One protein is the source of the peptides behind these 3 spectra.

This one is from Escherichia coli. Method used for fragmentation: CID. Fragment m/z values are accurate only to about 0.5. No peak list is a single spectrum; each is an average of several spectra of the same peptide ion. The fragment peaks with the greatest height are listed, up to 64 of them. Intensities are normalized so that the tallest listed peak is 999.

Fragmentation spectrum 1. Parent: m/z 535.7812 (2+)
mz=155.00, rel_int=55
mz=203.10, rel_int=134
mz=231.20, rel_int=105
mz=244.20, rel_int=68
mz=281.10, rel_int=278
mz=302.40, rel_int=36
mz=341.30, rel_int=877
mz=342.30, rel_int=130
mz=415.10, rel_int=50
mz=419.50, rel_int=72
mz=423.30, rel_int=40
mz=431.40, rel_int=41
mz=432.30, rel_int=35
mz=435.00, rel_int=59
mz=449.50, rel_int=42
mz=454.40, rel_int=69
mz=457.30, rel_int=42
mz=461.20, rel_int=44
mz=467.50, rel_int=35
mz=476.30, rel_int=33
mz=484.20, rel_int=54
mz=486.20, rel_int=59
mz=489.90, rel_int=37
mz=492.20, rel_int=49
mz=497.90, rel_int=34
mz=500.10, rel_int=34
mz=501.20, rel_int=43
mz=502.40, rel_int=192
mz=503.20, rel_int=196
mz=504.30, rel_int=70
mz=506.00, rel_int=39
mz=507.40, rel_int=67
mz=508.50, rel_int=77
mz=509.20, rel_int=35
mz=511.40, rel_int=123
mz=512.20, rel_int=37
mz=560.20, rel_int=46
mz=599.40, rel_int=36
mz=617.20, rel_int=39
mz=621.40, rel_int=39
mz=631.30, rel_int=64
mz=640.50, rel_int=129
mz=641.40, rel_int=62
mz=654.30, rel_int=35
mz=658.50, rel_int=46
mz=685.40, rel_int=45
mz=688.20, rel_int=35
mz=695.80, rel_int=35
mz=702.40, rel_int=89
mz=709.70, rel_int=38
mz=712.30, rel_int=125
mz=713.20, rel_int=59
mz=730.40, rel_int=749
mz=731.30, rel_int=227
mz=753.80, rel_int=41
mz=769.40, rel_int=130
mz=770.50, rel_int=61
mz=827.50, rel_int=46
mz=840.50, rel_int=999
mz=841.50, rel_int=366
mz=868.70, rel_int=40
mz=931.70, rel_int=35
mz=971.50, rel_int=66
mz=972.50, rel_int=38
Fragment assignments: 203.10 a2, 231.20 b2, 244.20 y2, 341.30 y3, 431.40 b4, 454.40 y4, 511.40 y5, 512.20 y5 isotope, 560.20 b5, 599.40 b6-H2O, 640.50 y6, 641.40 y6 isotope, 702.40 a7, 712.30 b7-H2O, 713.20 b7-H2O isotope, 730.40 b7, 731.30 b7 isotope, 769.40 y7, 770.50 y7 isotope, 827.50 b8, 840.50 y8, 841.50 y8 isotope, 971.50 y9, 972.50 y9 isotope
Proposed peptide: VMAEEGLPPK [high, 99%]

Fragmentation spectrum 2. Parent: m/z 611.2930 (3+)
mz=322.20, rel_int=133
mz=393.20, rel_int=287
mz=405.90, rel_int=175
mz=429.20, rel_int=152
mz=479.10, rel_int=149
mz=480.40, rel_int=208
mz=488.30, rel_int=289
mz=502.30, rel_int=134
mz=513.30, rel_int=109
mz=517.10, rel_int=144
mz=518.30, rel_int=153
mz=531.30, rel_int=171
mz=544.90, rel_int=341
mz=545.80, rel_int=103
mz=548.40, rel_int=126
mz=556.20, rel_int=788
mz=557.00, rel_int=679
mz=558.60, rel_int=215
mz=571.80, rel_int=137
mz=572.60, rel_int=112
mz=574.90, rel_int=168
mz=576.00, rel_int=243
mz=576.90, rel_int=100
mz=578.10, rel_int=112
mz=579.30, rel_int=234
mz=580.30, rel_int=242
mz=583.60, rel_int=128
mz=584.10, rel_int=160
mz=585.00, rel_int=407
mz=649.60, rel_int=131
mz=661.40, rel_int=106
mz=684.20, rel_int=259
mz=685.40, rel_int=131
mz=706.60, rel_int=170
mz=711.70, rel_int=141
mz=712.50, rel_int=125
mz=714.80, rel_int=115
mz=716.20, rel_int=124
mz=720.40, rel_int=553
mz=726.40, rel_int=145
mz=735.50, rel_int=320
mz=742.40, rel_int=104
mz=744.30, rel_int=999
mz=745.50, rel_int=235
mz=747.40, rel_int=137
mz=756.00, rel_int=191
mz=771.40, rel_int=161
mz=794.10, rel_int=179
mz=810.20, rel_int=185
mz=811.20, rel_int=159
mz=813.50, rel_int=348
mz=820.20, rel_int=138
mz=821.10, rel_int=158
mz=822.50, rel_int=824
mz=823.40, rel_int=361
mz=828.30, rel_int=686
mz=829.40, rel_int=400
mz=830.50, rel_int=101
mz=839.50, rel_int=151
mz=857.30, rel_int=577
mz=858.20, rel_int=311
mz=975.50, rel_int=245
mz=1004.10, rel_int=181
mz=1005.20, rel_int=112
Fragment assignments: 322.20 y2, 393.20 y3, 429.20 b9++, 488.30 y8++, 517.10 b6, 531.30 b11++, 544.90 y9++, 556.20 y4, 574.90 b12++, 684.20 y5, 720.40 b14++, 744.30 b8 or y13++, 756.00 b15++, 771.40 y6, 794.10 y14++, 822.50 y15++, 828.30 y7, 857.30 b9, 858.20 b9 isotope, 975.50 y8
Proposed peptide: TSGVGDVQLFGSQYAM[+15.9949]R [high, 99%]

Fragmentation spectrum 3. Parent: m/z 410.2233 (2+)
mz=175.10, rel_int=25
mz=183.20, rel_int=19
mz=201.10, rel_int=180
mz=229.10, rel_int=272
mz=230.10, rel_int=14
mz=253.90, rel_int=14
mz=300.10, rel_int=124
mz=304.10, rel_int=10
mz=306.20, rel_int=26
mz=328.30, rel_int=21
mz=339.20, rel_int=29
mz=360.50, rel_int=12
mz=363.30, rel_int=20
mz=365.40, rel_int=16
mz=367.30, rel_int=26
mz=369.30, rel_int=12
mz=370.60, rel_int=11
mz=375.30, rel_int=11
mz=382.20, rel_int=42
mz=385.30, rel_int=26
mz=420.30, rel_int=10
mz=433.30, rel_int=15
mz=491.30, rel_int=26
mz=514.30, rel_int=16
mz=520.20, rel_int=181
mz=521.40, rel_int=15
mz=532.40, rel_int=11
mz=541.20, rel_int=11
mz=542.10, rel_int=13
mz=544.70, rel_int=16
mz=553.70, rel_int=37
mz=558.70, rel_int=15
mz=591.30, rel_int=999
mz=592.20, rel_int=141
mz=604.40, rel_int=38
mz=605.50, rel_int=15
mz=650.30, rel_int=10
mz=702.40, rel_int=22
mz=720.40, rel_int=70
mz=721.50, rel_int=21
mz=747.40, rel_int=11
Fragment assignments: 175.10 y1, 201.10 a2, 229.10 b2, 300.10 b3, 306.20 y2, 385.30 a4, 520.20 y4, 591.30 y5, 592.20 y5 isotope, 702.40 y6-H2O, 720.40 y6, 721.50 y6 isotope
Proposed peptide: VEAITMR [high, 98%]

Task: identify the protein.
Multidrug efflux pump subunit AcrB (acrB, P31224).

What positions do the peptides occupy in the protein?
TSGVGDVQLFGSQYAMR (169-185), VMAEEGLPPK (419-428), VEAITMR (644-650).

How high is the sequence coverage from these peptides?
3% of the sequence (34 out of 1049 residues).